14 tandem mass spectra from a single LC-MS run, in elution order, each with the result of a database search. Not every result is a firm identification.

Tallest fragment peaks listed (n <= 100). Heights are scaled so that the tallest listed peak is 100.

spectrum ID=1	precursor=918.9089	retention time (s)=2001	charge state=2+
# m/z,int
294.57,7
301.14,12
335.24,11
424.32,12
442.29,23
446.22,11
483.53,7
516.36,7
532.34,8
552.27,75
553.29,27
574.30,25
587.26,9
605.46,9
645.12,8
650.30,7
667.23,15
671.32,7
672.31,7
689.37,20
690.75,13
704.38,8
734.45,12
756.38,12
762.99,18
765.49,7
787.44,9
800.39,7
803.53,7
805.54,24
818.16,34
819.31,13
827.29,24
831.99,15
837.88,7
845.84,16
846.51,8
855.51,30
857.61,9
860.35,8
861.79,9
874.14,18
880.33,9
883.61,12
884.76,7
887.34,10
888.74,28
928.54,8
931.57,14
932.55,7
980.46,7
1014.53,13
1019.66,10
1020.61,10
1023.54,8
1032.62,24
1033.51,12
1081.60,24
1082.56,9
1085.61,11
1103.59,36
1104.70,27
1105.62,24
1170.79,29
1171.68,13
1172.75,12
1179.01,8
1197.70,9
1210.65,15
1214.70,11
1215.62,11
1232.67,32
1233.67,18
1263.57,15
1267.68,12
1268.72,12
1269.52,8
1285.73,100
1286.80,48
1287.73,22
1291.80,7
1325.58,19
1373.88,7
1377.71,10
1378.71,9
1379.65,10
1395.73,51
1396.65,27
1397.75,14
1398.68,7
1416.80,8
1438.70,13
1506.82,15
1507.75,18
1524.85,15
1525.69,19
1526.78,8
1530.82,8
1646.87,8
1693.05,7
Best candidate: LAKEYEATLEEC(cam)C(cam)AK with a sodium ion in place of a proton (+21.982 Da); the site is not settled, probability 0.90
Protein match: Albumin (ALB, P02769)
Position in protein: 372-386
Species: Bos taurus
Annotation: 424.32 is b4-H2O, 442.29 is b4, 552.27 is y9(2+), 605.46 is b5, 650.30 is y5-NH3, 667.23 is y5, 734.45 is b6, 762.99 is y12(2+), 787.44 is b7-H2O, 800.39 is y6-H2O, 805.54 is b7, 818.16 is y6 or y13-H2O(2+), 827.29 is y13(2+), 888.74 is b8-H2O, 931.57 is y7, 932.55 is y7+i, 1014.53 is y8-H2O, 1019.66 is b9, 1032.62 is y8, 1033.51 is y8+i, 1085.61 is y9-H2O, 1103.59 is y9, 1104.70 is y9+i, 1170.79 is b10, 1171.68 is b10+i, 1214.70 is y10-H2O, 1215.62 is y10-NH3, 1232.67 is y10, 1233.67 is y10+i, 1377.71 is y11-H2O, 1378.71 is y11-H2O+i, 1395.73 is y11, 1396.65 is y11+i, 1506.82 is y12-H2O, 1507.75 is y12-NH3, 1524.85 is y12

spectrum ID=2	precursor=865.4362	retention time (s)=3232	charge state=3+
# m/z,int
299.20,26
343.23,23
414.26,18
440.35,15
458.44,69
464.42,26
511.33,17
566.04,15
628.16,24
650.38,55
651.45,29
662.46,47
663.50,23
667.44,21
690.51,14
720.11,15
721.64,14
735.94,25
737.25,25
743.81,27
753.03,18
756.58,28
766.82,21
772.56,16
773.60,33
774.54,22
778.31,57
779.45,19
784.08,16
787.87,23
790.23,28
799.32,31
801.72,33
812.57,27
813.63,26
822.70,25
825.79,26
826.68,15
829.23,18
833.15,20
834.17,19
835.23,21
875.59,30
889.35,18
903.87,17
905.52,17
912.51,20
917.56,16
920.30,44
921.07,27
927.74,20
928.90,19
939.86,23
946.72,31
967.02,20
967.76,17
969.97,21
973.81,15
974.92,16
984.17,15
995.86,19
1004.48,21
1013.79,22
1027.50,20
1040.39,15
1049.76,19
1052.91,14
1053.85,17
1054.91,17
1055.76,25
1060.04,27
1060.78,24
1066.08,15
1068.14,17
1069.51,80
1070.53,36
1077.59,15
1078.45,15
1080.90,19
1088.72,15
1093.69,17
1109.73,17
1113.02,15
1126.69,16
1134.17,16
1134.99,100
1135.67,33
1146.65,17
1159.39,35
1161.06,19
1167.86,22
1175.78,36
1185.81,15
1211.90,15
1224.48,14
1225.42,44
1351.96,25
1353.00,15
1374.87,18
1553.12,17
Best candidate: not identified

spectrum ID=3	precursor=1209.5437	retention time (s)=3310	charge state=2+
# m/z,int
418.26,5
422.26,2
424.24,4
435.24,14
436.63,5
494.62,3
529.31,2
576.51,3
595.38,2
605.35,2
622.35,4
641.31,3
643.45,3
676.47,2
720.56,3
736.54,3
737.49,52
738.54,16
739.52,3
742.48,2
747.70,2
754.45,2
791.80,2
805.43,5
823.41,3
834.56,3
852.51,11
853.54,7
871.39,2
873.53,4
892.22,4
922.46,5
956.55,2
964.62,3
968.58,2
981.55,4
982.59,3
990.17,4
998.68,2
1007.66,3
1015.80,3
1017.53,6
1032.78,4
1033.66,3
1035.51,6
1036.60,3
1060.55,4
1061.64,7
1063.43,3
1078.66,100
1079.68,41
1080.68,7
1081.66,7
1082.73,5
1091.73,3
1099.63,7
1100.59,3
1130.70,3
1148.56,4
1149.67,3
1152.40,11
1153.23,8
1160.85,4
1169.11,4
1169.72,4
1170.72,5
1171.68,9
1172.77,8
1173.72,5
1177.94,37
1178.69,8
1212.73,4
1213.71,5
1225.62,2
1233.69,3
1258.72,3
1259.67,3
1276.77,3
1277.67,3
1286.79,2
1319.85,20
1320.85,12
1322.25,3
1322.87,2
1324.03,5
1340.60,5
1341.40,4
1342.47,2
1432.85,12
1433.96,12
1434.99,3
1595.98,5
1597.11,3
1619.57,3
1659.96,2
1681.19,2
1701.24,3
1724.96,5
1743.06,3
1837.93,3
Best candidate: N(deam)GGETSEM(ox)YLIQPEDSSKPYR, probability 0.85 / something unlisted, probability 0.15
Calculated mass: 2417.0693 Da
Error: +1.5 ppm
Annotation: 435.24 is y3, 529.31 is b6-H2O, 676.47 is b7, 720.56 is y6-NH3, 737.49 is y6, 738.54 is y6+i, 805.43 is b8-H2O, 823.41 is b8, 834.56 is y7-H2O, 852.51 is y7, 853.54 is y7+i, 964.62 is y8-NH3, 981.55 is y8, 1061.64 is y9-NH3, 1078.66 is y9, 1079.68 is y9+i, 1099.63 is b10, 1100.59 is b10+i, 1152.40 is y20(2+), 1212.73 is b11, 1319.85 is y11, 1320.85 is y11+i, 1340.60 is b12, 1432.85 is y12, 1433.96 is y12+i, 1595.98 is y13, 1597.11 is y13+i, 1724.96 is y14-H2O, 1837.93 is b17-H2O

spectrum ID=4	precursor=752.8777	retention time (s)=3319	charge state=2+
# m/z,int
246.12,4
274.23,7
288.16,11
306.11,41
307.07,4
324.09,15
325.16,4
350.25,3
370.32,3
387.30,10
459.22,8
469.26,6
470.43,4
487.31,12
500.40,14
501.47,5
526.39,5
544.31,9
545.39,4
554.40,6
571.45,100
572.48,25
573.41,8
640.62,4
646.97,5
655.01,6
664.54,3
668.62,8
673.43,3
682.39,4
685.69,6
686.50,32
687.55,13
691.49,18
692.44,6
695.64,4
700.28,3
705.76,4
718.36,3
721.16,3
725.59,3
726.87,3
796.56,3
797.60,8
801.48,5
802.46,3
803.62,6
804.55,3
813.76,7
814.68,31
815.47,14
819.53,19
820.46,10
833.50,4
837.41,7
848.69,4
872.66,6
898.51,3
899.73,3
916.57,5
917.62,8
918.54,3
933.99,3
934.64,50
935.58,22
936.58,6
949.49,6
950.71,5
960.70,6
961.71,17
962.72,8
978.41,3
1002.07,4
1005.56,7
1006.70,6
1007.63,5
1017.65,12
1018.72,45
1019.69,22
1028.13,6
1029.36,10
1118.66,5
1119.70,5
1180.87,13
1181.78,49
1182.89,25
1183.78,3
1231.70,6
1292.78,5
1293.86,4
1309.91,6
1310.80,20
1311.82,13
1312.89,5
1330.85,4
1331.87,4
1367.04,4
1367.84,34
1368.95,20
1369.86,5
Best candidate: HGEYGFQN(deam)ALIVR, probability 0.99
Calculated mass: 1503.7470 Da
Error: -4.1 ppm
Annotation: 274.23 is y2, 306.11 is b3-H2O, 324.09 is b3, 370.32 is y3-NH3, 387.30 is y3, 469.26 is b4-H2O, 487.31 is b4, 500.40 is y4, 501.47 is y4+i, 526.39 is b5-H2O, 544.31 is b5, 545.39 is b5+i, 554.40 is y5-NH3, 571.45 is y5, 572.48 is y5+i, 673.43 is b6-H2O, 686.50 is y6, 687.55 is y6+i, 691.49 is b6, 692.44 is b6+i, 797.60 is y7-NH3, 801.48 is b7-H2O, 814.68 is y7, 819.53 is b7, 820.46 is b7+i, 916.57 is b8-H2O, 917.62 is b8-NH3, 918.54 is b8-NH3+i, 934.64 is b8, 935.58 is b8+i, 961.71 is y8, 962.72 is y8+i, 1005.56 is b9, 1018.72 is y9, 1019.69 is y9+i, 1118.66 is b10, 1181.78 is y10, 1182.89 is y10+i, 1231.70 is b11, 1292.78 is y11-H2O, 1310.80 is y11, 1311.82 is y11+i, 1330.85 is b12, 1331.87 is b12+i, 1367.84 is y12, 1368.95 is y12+i

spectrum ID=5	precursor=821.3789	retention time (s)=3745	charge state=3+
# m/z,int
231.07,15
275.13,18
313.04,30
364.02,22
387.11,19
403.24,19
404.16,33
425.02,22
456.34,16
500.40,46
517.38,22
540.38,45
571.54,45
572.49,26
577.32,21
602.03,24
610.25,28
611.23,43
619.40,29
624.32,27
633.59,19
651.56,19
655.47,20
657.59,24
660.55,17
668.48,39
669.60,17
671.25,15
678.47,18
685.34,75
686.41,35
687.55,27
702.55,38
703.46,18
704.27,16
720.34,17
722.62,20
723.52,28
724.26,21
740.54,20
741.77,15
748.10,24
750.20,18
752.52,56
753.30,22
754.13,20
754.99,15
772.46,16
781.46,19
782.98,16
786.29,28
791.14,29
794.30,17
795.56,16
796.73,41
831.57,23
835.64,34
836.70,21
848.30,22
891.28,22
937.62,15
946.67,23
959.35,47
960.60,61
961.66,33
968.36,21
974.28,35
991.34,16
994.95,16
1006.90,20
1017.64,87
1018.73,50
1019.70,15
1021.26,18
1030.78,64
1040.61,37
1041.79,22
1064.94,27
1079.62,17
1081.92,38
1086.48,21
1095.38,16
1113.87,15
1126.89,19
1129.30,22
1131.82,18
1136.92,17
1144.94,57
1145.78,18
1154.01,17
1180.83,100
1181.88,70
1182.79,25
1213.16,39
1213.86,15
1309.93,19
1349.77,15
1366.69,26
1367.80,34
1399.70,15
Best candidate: NC(cam)ELFEKHGEYGFQNALIVR and a calcium ion in place of two protons (+37.947 Da), position not fixed by the fragments, probability 0.90
Annotation: 275.13 is b2, 387.11 is b3-NH3, 404.16 is b3, 500.40 is y4, 517.38 is b4, 571.54 is y5, 577.32 is b9(2+), 655.47 is y11(2+), 668.48 is y6-NH3, 669.60 is y6-NH3+i, 685.34 is y6, 686.41 is y6+i, 723.52 is b11(2+), 752.52 is y13(2+), 795.56 is y7-H2O, 946.67 is b15(2+), 959.35 is b7, 960.60 is y8, 961.66 is y8+i, 1017.64 is y9, 1018.73 is y9+i, 1144.94 is b19(2+), 1180.83 is y10, 1181.88 is y10+i, 1349.77 is y12-NH3, 1366.69 is y12

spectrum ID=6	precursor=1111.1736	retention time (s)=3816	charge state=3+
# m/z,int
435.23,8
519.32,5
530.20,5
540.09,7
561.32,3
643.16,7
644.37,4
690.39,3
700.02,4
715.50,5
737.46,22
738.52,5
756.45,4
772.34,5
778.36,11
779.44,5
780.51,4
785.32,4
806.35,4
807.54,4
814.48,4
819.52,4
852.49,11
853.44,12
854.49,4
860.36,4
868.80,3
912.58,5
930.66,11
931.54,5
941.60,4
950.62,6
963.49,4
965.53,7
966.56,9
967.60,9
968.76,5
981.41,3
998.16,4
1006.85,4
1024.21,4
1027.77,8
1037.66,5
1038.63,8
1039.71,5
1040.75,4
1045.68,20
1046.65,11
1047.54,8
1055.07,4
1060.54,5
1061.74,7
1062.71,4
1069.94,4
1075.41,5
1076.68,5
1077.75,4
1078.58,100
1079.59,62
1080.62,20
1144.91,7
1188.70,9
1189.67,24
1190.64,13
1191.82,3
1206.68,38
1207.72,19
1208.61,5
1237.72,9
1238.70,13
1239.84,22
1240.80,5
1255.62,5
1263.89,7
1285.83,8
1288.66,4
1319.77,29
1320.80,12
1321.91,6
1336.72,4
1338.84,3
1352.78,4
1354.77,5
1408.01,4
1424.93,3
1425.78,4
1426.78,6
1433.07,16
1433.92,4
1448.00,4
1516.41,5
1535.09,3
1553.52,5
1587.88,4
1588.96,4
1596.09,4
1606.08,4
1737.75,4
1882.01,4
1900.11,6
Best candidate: EC(cam)EEIIRN(deam)GGETSEMYLIQPEDSSKPYR, probability 0.90
Calculated mass: 3330.5020 Da
Error: -0.9 ppm
Annotation: 435.23 is y3, 737.46 is y6, 738.52 is y6+i, 756.45 is b6-H2O, 852.49 is y7, 912.58 is b7-H2O, 930.66 is b7, 931.54 is b7+i, 950.62 is b16(2+), 1045.68 is b8, 1046.65 is b8+i, 1078.58 is y9, 1079.59 is y9+i, 1188.70 is y10-H2O, 1189.67 is y10-NH3, 1190.64 is y10-NH3+i, 1206.68 is y10, 1207.72 is y10+i, 1288.66 is b11, 1319.77 is y11, 1320.80 is y11+i

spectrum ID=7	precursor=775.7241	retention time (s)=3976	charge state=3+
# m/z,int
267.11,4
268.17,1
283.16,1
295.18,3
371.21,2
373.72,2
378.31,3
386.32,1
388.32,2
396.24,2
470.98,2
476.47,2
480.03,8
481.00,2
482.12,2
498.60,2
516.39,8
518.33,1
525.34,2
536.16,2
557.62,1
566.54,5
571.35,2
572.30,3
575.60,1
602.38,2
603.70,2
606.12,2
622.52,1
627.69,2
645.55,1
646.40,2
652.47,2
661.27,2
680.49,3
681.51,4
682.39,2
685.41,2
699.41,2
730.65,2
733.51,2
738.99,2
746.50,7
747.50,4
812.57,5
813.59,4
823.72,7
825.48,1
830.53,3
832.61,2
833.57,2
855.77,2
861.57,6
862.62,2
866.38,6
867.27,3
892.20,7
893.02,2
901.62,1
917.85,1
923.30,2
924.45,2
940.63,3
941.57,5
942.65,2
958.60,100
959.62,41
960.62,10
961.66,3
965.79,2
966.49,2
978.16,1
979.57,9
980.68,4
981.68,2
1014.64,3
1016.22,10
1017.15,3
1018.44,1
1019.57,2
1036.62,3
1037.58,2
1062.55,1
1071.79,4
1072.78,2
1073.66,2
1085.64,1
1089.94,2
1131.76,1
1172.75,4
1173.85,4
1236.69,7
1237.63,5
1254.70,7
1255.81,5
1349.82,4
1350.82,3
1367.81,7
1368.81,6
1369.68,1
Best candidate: FFTFHADIC(pam)TLPDTEKQIK, probability 0.75 / something unlisted, probability 0.25
Annotation: 295.18 is b2, 378.31 is b3-H2O, 396.24 is b3, 516.39 is y4, 680.49 is b5, 730.65 is y12(2+), 746.50 is y6, 747.50 is y6+i, 823.72 is y14(2+), 861.57 is y7, 862.62 is y7+i, 866.38 is b7, 867.27 is b7+i, 892.20 is y15(2+), 940.63 is y8-H2O, 941.57 is y8-NH3, 942.65 is y8-NH3+i, 958.60 is y8, 959.62 is y8+i, 965.79 is y16(2+), 979.57 is b8, 980.68 is b8+i, 1016.22 is y17(2+), 1071.79 is y9, 1072.78 is y9+i, 1172.75 is y10, 1254.70 is b10, 1255.81 is b10+i, 1367.81 is b11, 1368.81 is b11+i

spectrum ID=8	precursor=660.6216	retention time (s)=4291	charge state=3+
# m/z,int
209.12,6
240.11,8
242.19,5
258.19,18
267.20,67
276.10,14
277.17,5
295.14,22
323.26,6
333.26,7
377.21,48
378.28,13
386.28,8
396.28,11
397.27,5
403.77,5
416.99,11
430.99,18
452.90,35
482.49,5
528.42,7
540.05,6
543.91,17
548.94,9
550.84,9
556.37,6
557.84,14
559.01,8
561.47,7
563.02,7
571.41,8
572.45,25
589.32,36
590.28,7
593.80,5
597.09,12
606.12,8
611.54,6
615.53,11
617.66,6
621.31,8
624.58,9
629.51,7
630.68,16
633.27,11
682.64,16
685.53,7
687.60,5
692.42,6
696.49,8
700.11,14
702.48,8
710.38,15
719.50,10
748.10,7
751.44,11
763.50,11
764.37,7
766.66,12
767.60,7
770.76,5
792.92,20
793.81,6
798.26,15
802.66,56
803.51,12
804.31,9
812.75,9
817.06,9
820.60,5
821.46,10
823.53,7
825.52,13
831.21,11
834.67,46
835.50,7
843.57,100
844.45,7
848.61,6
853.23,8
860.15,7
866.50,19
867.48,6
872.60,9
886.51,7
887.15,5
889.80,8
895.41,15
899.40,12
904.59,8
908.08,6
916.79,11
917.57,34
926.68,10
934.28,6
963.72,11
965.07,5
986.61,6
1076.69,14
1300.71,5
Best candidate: FFTFHADIC(cam)TLPDTEK with a calcium ion in place of two protons (+37.947 Da) (unlocalised), probability 0.90
Annotation: 258.19 is y2-H2O, 267.20 is a2, 276.10 is y2, 295.14 is b2, 377.21 is y3, 378.28 is y3+i, 396.28 is b3, 452.90 is b7(2+), 589.32 is y5, 590.28 is y5+i, 615.53 is y10(2+), 696.49 is b11(2+), 702.48 is y6, 710.38 is y12-H2O(2+), 719.50 is y12(2+), 751.44 is b6, 792.92 is y13(2+), 802.66 is b13(2+), 843.57 is y14(2+), 917.57 is b15(2+), 1076.69 is y9

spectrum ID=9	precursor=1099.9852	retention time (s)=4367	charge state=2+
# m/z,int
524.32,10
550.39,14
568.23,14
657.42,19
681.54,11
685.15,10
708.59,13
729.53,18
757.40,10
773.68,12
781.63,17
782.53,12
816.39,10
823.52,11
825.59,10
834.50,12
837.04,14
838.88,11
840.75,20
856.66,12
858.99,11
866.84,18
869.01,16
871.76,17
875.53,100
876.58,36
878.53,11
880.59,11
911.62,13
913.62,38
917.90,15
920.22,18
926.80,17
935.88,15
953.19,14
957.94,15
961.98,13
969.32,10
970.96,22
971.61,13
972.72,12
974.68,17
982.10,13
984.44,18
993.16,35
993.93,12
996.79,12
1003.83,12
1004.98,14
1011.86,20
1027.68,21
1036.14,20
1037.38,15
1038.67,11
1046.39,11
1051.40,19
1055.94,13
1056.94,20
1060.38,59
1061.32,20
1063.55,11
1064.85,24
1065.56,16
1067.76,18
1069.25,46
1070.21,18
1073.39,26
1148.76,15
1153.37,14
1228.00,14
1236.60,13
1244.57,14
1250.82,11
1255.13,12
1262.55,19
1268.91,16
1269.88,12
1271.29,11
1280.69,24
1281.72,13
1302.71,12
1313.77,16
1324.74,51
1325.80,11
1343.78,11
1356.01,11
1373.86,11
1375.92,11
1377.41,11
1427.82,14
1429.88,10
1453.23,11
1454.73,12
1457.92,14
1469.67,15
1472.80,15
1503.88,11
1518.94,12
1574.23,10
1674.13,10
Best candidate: VDDHTLTSSNTDFAFSLYK + a potassium ion in place of a proton (+37.956 Da) (site open), probability 0.90
Protein match: Serpin domain-containing protein (JEQ12_008022, A0A835ZPL0)
Position in protein: 35-53
Species: Ovis aries
Annotation: 550.39 is b5-H2O, 568.23 is b5, 657.42 is y5, 681.54 is b6, 875.53 is y7, 876.58 is y7+i, 993.16 is y17(2+), 1324.74 is b12, 1325.80 is b12+i

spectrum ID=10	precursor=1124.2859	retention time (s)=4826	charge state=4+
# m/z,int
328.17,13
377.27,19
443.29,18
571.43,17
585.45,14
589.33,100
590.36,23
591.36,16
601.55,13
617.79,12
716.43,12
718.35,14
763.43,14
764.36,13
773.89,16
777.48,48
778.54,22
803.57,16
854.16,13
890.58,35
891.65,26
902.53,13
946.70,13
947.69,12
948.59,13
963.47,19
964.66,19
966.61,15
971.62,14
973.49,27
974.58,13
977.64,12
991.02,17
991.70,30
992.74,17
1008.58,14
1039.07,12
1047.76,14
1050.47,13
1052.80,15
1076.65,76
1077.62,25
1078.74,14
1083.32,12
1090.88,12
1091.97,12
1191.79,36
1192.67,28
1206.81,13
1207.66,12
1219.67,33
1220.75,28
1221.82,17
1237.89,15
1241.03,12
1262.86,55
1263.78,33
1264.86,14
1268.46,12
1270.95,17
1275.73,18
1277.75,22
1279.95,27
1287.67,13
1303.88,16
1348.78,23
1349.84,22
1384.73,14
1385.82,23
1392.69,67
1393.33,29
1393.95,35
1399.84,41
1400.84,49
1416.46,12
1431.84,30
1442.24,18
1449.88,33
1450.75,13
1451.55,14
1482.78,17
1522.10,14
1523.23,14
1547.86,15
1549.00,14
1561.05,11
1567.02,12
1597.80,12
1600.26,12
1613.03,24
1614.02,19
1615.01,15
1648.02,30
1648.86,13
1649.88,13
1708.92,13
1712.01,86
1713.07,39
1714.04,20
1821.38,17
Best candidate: R(me)PC(cam)FSDLTLDETYVPKPFDEKFFTFHADIC(cam)TLPDTEK, probability 0.45 / RPC(cam)FSD(me)LTLDETYVPKPFDEKFFTFHADIC(cam)TLPDTEK, probability 0.40 / something unlisted, probability 0.15
Annotation, assuming the first: 377.27 is y3, 571.43 is y5-H2O, 589.33 is y5, 590.36 is y5+i, 777.48 is b6, 778.54 is b6+i, 803.57 is y7, 890.58 is b7, 963.47 is y8, 991.70 is b8, 992.74 is b8+i, 1076.65 is y9, 1077.62 is y9+i, 1191.79 is y10, 1192.67 is y10+i, 1219.67 is b10, 1220.75 is b10+i, 1262.86 is y11, 1263.78 is y11+i, 1268.46 is b21-H2O(2+), 1279.95 is y21(2+), 1348.78 is b11, 1349.84 is b11+i, 1399.84 is y12, 1431.84 is b12-H2O, 1449.88 is b12, 1450.75 is b12+i, 1613.03 is b13, 1614.02 is b13+i, 1648.02 is y14, 1648.86 is y14+i, 1712.01 is b14, 1713.07 is b14+i

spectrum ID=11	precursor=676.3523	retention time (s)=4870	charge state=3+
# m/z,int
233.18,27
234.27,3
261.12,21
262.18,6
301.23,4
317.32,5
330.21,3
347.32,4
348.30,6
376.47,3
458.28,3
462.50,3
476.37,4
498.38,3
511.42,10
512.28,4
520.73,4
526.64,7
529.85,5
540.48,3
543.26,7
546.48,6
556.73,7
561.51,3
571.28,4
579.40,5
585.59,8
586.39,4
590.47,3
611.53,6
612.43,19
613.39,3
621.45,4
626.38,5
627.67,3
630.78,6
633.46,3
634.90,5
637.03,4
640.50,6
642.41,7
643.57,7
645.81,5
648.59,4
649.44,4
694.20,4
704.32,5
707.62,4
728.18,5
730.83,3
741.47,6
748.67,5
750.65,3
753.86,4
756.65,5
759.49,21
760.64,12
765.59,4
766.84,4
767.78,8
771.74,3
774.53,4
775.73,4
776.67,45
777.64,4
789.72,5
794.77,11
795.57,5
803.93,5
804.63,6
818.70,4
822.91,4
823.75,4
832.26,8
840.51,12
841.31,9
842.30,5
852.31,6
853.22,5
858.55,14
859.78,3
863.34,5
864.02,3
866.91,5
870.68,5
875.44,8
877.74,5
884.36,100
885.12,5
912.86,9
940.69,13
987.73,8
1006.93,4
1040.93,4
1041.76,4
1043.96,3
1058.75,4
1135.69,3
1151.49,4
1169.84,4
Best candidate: no confident match

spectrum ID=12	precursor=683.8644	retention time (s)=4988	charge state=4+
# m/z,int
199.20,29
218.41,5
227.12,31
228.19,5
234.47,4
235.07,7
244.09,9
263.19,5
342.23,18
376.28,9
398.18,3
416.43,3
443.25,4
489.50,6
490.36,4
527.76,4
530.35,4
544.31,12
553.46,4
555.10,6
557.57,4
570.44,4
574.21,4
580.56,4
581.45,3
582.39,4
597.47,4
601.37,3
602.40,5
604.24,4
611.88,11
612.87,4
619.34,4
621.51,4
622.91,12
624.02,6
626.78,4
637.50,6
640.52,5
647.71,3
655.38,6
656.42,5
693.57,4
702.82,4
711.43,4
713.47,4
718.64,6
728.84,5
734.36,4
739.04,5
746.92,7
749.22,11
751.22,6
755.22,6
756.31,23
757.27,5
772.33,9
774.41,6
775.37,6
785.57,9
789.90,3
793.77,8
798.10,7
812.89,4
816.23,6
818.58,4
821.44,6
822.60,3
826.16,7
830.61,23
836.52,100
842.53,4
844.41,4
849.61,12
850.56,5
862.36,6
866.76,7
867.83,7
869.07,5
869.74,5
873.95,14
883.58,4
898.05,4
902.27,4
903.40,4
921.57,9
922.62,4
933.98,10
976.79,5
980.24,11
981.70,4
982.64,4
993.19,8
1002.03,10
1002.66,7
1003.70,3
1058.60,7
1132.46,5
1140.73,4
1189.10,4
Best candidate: LLDFIKHNQLPLVIEFTEQTAPK plus a calcium ion in place of two protons (+37.947 Da), site not determined, probability 0.90
Annotation: 199.20 is a2, 227.12 is b2, 244.09 is y2, 342.23 is b3, 544.31 is y5, 602.40 is b5, 611.88 is b10(2+), 756.31 is y7-H2O or y13(2+), 774.41 is y7, 836.52 is y21(3+), 849.61 is b7-H2O, 873.95 is y22(3+), 921.57 is y8, 922.62 is y8+i, 980.24 is b16(2+), 981.70 is b8, 993.19 is y17-H2O(2+), 1002.03 is y17(2+)

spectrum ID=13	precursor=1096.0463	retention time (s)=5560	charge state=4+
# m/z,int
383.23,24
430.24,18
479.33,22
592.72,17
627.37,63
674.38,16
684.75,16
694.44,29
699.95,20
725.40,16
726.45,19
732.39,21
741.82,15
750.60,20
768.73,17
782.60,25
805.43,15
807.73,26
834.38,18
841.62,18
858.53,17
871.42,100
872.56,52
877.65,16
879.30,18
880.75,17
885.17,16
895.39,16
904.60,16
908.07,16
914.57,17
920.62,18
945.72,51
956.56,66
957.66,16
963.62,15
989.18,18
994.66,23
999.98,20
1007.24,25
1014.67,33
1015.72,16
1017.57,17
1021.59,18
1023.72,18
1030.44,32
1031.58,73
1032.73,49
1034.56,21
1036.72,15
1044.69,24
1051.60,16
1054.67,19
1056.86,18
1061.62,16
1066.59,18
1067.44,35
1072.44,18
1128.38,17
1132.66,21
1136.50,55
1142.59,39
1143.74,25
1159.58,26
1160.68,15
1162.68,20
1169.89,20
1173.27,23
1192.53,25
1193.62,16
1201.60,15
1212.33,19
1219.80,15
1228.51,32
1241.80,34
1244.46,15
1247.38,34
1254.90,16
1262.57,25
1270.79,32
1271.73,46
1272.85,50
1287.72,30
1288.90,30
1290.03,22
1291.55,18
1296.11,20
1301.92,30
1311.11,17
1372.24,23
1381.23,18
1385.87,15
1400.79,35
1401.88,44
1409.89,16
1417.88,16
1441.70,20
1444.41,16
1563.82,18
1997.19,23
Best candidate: SEIAHRFN(deam)DLGEENFQGLVLIAFSQYLQQC(cam)PFDEHVK at M+1, probability 0.80 / SEIAHRFNDLGEEN(deam)FQGLVLIAFSQYLQQC(cam)PFDEHVK at M+1, probability 0.10 / something unlisted, probability 0.10
Annotation, assuming the first: 383.23 is y3 or b4-H2O, 627.37 is y5, 694.44 is b6, 750.60 is b13(2+), 782.60 is y12(2+), 807.73 is b14(2+), 841.62 is b7, 871.42 is y7, 872.56 is y7+i, 956.56 is b8, 957.66 is b8+i, 963.62 is y15(2+), 1030.44 is b18(2+), 1031.58 is y8, 1032.73 is y8+i, 1066.59 is y27(3+), 1136.50 is b20(2+), 1142.59 is y29(3+) or y9-NH3, 1159.58 is y9, 1160.68 is y9+i, 1228.51 is b22(2+), 1241.80 is b11, 1287.72 is y10, 1288.90 is y10+i, 1301.92 is b23(2+) or y22-H2O(2+), 1311.11 is y22(2+), 1400.79 is y11, 1563.82 is y12

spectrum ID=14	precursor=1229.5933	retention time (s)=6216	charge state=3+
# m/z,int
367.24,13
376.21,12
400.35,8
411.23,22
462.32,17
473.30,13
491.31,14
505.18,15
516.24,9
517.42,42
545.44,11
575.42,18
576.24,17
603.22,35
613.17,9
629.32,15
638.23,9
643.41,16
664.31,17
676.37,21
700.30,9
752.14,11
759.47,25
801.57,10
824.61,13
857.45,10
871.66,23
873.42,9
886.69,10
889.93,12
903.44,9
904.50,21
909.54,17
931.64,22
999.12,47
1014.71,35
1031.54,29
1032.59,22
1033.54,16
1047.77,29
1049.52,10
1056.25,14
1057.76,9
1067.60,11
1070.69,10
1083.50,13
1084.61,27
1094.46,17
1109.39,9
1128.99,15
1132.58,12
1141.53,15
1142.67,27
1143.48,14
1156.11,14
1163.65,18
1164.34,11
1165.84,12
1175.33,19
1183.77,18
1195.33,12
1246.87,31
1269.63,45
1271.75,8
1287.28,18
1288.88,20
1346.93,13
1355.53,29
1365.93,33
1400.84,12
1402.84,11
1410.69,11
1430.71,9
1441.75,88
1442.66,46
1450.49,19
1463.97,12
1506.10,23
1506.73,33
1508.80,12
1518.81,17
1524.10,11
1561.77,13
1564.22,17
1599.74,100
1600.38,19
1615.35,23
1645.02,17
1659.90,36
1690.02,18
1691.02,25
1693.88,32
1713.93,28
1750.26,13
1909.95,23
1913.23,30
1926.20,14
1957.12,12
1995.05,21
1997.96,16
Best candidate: FNDLGEEN(deam)FQGLVLIAFSQYLQQC(cam)PFDEHVK, probability 0.75 / something unlisted, probability 0.25
Annotation: 473.30 is b4-NH3, 676.37 is b6, 871.66 is y7, 903.44 is b8-NH3, 1031.54 is y8, 1032.59 is y8+i, 1049.52 is b9-H2O, 1067.60 is b9, 1142.67 is y9-NH3 or y29(3+), 1246.87 is y21(2+), 1269.63 is y10-H2O, 1365.93 is b12, 1400.84 is y11, 1441.75 is y24(2+), 1506.73 is y25(2+), 1599.74 is y27(2+), 1691.02 is b15, 1926.20 is y15

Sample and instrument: Taxon: Ovis aries. The study examines how chronic oral bisphenol S exposure (0 or 50 µg/kg/day) affects the granulosa cell proteome of ewes on restricted or well-fed diets, in a 2x2 design with 4 pooled biological replicates per group. Experimental condition: strain: Ile-de-France; material: granulosa cells from preovulatory follicles; fraction: gel band 2. The digesting enzyme was trypsin. Acquisition was done on LTQ Orbitrap Velos. Fragment masses are of low resolution, good to about 0.5 m/z.